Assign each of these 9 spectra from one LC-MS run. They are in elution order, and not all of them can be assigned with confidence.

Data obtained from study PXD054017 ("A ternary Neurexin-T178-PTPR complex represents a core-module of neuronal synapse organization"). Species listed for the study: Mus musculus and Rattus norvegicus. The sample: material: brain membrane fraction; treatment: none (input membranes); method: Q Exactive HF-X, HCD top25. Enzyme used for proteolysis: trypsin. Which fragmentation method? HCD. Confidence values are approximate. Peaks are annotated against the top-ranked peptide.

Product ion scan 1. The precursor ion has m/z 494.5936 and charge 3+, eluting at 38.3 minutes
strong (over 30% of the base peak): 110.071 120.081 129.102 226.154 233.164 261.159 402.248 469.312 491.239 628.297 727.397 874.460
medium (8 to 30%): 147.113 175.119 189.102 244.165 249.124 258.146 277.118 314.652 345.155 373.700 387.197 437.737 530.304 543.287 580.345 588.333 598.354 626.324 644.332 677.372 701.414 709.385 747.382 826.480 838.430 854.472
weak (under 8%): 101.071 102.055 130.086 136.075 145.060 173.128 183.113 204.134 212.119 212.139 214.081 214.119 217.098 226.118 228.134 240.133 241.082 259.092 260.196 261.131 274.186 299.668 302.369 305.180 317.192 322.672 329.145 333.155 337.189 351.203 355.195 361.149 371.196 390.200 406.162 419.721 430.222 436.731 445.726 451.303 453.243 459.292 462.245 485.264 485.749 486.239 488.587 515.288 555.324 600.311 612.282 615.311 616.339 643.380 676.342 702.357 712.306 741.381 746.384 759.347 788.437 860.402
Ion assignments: y_1 +R 175.119; y_3 +AA 317.192; y_4 +C[+71.0371] 491.239; y_5 +H 628.297; y_5(2+) 314.652; y_7 +PL 838.430; y_7(2+) 419.721; b_5 543.287; b_6 +T 644.332; b_6(2+) 322.672; b_7 +P 741.381; b_7(2+) 371.196; b_8 +L 854.472; b_6-H2O 626.324; a_5 515.288; a_6 616.339; a_8 826.480; prec-H2O(3+) 488.587; imm. H 110.071
First choice: TRDGLTPLHC[+71.0371]AAR, leaning

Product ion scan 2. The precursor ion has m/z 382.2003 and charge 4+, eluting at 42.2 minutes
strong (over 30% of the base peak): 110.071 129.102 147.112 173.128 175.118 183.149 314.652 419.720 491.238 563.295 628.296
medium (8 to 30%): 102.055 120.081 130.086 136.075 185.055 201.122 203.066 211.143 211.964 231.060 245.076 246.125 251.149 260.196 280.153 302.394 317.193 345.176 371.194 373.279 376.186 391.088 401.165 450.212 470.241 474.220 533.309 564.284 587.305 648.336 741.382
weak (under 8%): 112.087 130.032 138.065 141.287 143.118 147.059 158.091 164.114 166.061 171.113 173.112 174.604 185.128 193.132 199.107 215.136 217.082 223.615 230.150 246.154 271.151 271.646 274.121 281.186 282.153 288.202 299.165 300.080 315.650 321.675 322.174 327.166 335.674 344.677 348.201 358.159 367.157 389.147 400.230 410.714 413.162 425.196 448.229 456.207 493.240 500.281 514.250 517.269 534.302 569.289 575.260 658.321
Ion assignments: y_1 +R 175.118; y_2 +A 246.154; y_3 +A 317.193; y_4 +C[+71.0371] 491.238; y_4(2+) 246.125; y_5 +H 628.296; y_5(2+) 314.652; y_6 +L 741.382; y_6(2+) 371.194; y_7(2+) +P 419.720; y_7(3+) 280.153; y_8(2+) +T 470.241; b_2 +TK 230.150; b_3 +D 345.176; b_4 +E 474.220; b_5 +L 587.305; b_6(2+) +T 344.677; y_1-NH3 158.091; b_3-H2O 327.166; b_4-H2O 456.207; b_5-H2O 569.289; b_6-H2O(2+) 335.674; internal TP-CO 171.113; internal PL-CO 183.149; internal TP 199.107; internal PL 211.143; internal LT 215.136; internal DE-CO 217.082; internal DE 245.076; internal LH 251.149; internal PLH 348.201; internal DEL 358.159; internal LHC[+71.0371] 425.196; imm. E 102.055; imm. H 110.071; imm. R-NH3 112.087
First choice: TKDELTPLHC[+71.0371]AAR, leaning

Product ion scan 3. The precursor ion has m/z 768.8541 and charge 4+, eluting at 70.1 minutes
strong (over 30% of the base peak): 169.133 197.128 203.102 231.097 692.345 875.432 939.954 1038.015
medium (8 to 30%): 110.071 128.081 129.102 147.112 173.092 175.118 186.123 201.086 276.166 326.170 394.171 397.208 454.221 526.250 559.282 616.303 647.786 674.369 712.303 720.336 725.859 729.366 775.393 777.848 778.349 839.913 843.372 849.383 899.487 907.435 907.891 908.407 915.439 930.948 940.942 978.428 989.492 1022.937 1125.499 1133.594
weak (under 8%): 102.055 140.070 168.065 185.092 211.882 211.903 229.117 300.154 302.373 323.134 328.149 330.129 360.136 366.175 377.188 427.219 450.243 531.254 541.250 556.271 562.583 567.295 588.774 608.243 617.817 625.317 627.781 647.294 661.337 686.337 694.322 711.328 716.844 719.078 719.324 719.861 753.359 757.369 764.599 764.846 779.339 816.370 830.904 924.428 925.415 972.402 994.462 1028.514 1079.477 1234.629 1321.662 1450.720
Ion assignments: y_1 +R 175.118; y_2 +T 276.166; y_5 +PGE 559.282; y_6 +G 616.303; y_7 +H 753.359; y_7(2+) 377.188; y_9 +PG 907.435; y_9(2+) 454.221; y_10 +S 994.462; y_11 +M 1125.499; y_12(2+) +E 627.781; y_14(2+) +GK 720.336; y_15(2+) +N[+0.9840] 777.848; y_16(2+) +M 843.372; y_16(3+) 562.583; y_17(2+) +E 907.891; y_18(2+) +E 972.402; y_19(2+) +T 1022.937; y_20(2+) +I 1079.477; b_2 +AE 201.086; b_3 +V 300.154; b_8 816.370; b_9 +V 915.439; b_10 +I 1028.514; b_13(2+) +TEE 694.322; b_7-H2O 711.328; b_7-NH3 712.303; a_2 173.092; prec-NH3(4+) 764.599; internal TEE 360.136; imm. E 102.055; imm. H 110.071; prec-NH3(4+) 13C 764.846; y_17(2+) 13C 908.407
First choice: AEVGKDESVITEEMN[+0.9840]GKEMSPGHGPGETR, confident
Modified residues: deamidation on N15
Calculated mass: 3071.3812 Da
Precursor error: +2.0 ppm
Explained intensity: 24%
Backbone bonds with an ion: 19 of 28

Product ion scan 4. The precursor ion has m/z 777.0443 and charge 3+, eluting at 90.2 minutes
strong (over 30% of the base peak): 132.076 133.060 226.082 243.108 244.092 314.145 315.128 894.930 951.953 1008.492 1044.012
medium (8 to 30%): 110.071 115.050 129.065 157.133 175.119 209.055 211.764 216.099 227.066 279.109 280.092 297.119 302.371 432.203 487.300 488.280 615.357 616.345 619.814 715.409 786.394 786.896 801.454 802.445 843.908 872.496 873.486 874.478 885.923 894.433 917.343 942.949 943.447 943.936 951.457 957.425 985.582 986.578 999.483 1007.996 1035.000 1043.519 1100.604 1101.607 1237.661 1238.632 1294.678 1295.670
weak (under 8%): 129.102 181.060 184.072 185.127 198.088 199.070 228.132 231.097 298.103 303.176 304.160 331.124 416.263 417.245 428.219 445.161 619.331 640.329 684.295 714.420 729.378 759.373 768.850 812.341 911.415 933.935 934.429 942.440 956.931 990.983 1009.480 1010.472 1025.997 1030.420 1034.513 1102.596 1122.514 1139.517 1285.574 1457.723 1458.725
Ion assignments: y_1 +R 175.119; y_2 +Q 303.176; y_3 +L 416.263; y_4 +A 487.300; y_5 +Q 615.357; y_6 +V 714.420; y_7 +S 801.454; y_8 +A 872.496; y_9 +L 985.582; y_10 +D 1100.604; y_11 +H 1237.661; y_11(2+) 619.331; y_12 +G 1294.678; y_13 +Y 1457.723; y_13(2+) 729.378; y_14(2+) +N 786.394; y_15(2+) +D 843.908; y_16(2+) +T 894.433; y_17(2+) +N 951.457; y_18(2+) +L 1007.996; y_19(2+) +A 1043.519; b_2 +N[+0.9840]Q 244.092; b_3 +A 315.128; b_4 +L 428.219; b_18(2+) 957.425; y_16-NH3(2+) 885.923; y_17-H2O(2+) 942.440; y_17-NH3(2+) 942.949; y_18-NH3(2+) 999.483; y_19-H2O(2+) 1034.513; y_19-NH3(2+) 1035.000; b_2-H2O 226.082; b_2-NH3 227.066; b_3-H2O 297.119; b_3-NH3 298.103; a_2 216.099; internal AL-CO 157.133; internal AL 185.127; internal LN 228.132; internal NTD 331.124; internal NTDN 445.161; imm. H 110.071; y_14(2+) 13C 786.896; y_7 13C 802.445; y_16(2+) 13C 894.930; y_17-NH3(2+) 13C 943.447; y_17-NH3(2+) 13C2 943.936; y_17(2+) 13C 951.953; y_9 13C 986.578; y_19(2+) 13C 1044.012; y_10 13C 1101.607; y_10 13C2 1102.596; y_12 13C 1295.670; y_13 13C 1458.725
First choice: N[+0.9840]QALNTDNYGHDLASVQALQR, tentative; NQALN[+0.9840]TDNYGHDLASVQALQR, doubtful; NQ[+0.9840]ALNTDNYGHDLASVQALQR, doubtful
Localization is not certain.

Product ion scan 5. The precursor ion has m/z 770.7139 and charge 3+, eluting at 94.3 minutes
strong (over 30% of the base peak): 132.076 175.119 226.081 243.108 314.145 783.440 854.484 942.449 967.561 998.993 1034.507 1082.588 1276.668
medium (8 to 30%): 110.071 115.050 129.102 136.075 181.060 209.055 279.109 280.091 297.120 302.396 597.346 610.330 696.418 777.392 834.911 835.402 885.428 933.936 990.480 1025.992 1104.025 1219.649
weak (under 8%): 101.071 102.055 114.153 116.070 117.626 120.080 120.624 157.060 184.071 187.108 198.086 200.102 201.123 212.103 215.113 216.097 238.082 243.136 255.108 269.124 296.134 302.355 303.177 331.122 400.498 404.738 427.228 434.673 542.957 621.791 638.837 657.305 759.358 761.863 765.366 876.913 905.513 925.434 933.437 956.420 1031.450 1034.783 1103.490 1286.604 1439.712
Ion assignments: -
First choice: unknown

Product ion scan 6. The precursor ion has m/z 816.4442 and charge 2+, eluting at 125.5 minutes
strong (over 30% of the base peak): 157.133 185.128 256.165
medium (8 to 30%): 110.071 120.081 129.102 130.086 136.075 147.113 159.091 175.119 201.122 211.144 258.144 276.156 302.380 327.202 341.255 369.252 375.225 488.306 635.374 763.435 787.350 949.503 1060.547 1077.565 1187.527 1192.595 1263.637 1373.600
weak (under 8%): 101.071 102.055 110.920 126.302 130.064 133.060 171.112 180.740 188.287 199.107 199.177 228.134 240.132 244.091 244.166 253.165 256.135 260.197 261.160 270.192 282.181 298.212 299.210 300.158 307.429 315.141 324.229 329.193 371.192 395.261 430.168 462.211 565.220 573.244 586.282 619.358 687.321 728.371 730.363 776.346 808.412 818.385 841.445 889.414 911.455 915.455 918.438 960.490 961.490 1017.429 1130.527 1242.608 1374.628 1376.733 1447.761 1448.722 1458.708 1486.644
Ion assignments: y_1 +K 147.113; y_2 +Q[+0.9840] 276.156; y_3 +V 375.225; y_4 +L 488.306; y_5 +F 635.374; y_6 +Q 763.435; y_7 +W 949.503; y_8 +Q 1077.565; y_9 +D 1192.595; y_10 +A 1263.637; y_11 +L 1376.733; y_12 +A 1447.761; b_2 +LA 185.128; b_3 +A 256.165; b_4 +L 369.252; y_1-H2O 129.102; y_1-NH3 130.086; y_2-H2O 258.144; y_8-NH3 1060.547; a_2 157.133; a_4 341.255; internal DQ 244.091; internal FL 261.160; internal LAD 300.158; internal QW 315.141; internal AALA 327.202; internal ALAD 371.192; internal DQW 430.168; internal WQF 462.211; imm. Q 101.071; imm. F 120.081; imm. W 159.091
First choice: LAALADQWQFLVQ[+0.9840]K, confident
Modified residues: deamidation on Q13
Calculated mass: 1630.8719 Da
Precursor error: +1.2 ppm
Explained intensity: 64%
Backbone bonds with an ion: 12 of 13

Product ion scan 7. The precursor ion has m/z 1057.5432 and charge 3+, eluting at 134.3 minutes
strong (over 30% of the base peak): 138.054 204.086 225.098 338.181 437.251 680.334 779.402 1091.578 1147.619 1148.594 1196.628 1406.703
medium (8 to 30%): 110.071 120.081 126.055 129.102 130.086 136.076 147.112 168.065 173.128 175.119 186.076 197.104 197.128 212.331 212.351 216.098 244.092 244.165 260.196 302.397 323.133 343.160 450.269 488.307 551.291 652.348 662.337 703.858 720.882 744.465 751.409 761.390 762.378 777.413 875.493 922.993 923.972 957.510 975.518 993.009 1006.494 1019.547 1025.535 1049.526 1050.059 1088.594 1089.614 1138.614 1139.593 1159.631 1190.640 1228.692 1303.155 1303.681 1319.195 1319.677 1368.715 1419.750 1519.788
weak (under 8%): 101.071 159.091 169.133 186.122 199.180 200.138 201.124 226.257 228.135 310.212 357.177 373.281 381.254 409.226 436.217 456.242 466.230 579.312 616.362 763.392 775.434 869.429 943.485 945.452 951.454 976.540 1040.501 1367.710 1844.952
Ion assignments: y_1 +K 147.112; y_2 +I 260.196; y_3 +L 373.281; y_4 +D 488.307; y_5 +Q 616.362; y_6 +K 744.465; y_7 +M 875.493; y_9 +SE 1091.578; y_10 +V 1190.640; y_11 +E 1319.677; y_12 +S 1406.703; y_12(2+) 703.858; y_13 +L 1519.788; y_16 +PDL 1844.952; y_16(2+) 922.993; y_17(2+) +S[+79.9663] 1006.494; y_21(2+) 1196.628; y_24(2+) +NEV 1367.710; b_2 +SH 225.098; b_3 +L 338.181; b_4 +V 437.251; b_5 +N 551.291; b_6 +E 680.334; b_7 +V 779.402; b_9 +PV 975.518; b_10 +L 1088.594; b_11 +A 1159.631; b_19(2+) 1040.501; y_1-H2O 129.102; y_1-NH3 130.086; y_13-H2O(2+) 751.409; y_18-H3PO4(2+) 993.009; y_19-H3PO4(2+) 1049.526; y_21-H3PO4(2+) 1147.619; b_6-H2O 662.337; b_7-H2O 761.390; b_7-NH3 762.378; b_9-H2O 957.510; b_12-H3PO4 1228.692; b_14-H3PO4(2+) 720.882; b_15-H3PO4(2+) 777.413; a_2 197.104; a_6 652.348; internal VP-CO 169.133; internal LS-CO 173.128; internal VP 197.128; internal LS 201.124; internal NE-CO 216.098; internal NE 244.092; internal PVL 310.212; internal VNE 343.160; internal QDL 357.177; internal PVLA 381.254; internal LVNE 456.242; imm. Q 101.071; imm. H 110.071; b_7-NH3 13C 763.392; b_10 13C 1089.614
First choice: SHLVNEVPVLAS[+79.9663]PDLLSEVSEMKQDLIK, confident
Modified residues: phosphorylation on S12
Calculated mass: 3169.5982 Da
Precursor error: +3.0 ppm
Explained intensity: 68%
Backbone bonds with an ion: 22 of 27

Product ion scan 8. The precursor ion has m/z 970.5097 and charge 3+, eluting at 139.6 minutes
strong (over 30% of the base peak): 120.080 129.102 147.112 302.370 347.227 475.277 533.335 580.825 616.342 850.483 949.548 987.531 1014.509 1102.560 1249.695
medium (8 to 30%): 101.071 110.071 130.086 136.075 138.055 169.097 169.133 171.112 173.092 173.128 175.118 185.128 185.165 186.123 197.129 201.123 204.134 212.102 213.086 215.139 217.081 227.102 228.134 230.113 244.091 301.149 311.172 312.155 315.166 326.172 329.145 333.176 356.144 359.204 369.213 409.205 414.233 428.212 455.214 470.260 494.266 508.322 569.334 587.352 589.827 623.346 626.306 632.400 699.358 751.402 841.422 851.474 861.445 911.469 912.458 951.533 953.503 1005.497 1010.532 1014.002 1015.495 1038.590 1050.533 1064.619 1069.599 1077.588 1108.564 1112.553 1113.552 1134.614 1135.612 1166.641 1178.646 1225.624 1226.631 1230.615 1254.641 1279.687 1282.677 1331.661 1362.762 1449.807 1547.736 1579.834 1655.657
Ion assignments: y_1 +K 147.112; y_3 +TV 347.227; y_5 +SV 533.335; y_6 +V 632.400; y_9 +PEE 987.531; y_9(2+) 494.266; y_10 +D 1102.560; y_11 +Q 1230.615; y_12 +T 1331.661; y_14 +SE 1547.736; b_4 508.322; b_5 +D 623.346; b_6 +Q 751.402; b_7 +V 850.483; b_8 +V 949.548; b_8(2+) 475.277; b_9 +Q 1077.588; b_10 +T 1178.646; b_10(2+) 589.827; b_11 +A 1249.695; b_12 +L 1362.762; b_13 +S 1449.807; b_18(2+) 1010.532; y_1-H2O 129.102; y_1-NH3 130.086; y_4-NH3(2+) 215.139; b_10-H2O(2+) 580.825; b_11-H2O(2+) 616.342; b_17-NH3(2+) 953.503; internal TA 173.092; internal LS-CO 173.128; internal AL 185.128; internal LS 201.123; internal QT-H2O 212.102; internal DP 213.086; internal SE 217.081; internal PE 227.102; internal QV 228.134; internal QT 230.113; internal DQ 244.091; internal QTA 301.149; internal PEE 356.144; internal QTAL 414.233; internal PEEV 455.214; internal LIDQ 470.260; imm. Q 101.071; b_7 13C 851.474
First choice: [+27.9949]-RPLIDQVVQTALSETQDPEEVSVTVK, tentative

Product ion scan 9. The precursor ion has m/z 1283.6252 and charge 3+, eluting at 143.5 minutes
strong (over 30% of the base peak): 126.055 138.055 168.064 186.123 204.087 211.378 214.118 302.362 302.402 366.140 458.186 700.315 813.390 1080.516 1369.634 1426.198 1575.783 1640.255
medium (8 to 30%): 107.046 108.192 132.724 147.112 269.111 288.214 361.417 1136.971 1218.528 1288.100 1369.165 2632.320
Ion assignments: y_1 +K 147.112; y_19(2+) 1080.516; y_24(2+) 1369.165; b_2 +NV 214.118; b_4 +ED 458.186; b_6 +IE 700.315; b_7 +L 813.390; a_2 186.123
First choice: NVEDIELWLYEVEGHLASDDYGKDLTN[+0.9840]VQNLQK, doubtful; NVEDIELWLYEVEGHLASDDYGKDLTNVQN[+0.9840]LQK, doubtful; NVEDIELWLYEVEGHLASDDYGKDLTNVQNLQ[+0.9840]K, doubtful; NVEDIELWLYEVEGHLASDDYGKDLTNVQ[+0.9840]NLQK, doubtful
Localization is not certain.